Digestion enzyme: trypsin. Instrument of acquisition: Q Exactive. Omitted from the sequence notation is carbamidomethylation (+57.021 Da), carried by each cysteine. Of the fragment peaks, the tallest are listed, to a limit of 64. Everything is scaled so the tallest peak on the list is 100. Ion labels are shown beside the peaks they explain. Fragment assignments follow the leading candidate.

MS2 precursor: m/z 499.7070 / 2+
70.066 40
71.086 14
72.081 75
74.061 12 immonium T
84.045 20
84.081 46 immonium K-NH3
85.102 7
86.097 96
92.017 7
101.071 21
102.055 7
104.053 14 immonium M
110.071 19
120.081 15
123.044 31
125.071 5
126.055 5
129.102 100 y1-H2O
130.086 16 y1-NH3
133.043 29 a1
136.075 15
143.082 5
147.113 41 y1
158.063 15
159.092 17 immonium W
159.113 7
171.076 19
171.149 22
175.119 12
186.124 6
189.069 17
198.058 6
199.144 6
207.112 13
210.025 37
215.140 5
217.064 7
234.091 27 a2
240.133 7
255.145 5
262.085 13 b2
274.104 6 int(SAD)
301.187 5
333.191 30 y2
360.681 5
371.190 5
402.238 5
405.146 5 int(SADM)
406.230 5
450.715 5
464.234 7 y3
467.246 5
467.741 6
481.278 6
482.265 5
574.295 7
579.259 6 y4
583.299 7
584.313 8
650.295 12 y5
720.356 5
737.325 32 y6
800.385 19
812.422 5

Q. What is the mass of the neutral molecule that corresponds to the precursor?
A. Taking the proton mass 1.00728 off the m/z and then multiplying by 2 gives 997.399 Da.

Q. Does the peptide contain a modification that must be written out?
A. No modifications to list.

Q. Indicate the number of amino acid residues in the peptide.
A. The peptide has 8 residues.

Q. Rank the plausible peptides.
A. CTSADMWK
ID confidence: 99%

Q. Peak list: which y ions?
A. y1, y2, y3, y4, y5 and y6.

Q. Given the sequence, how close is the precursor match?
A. Error -0.3 ppm vs. calculated m/z 499.7071.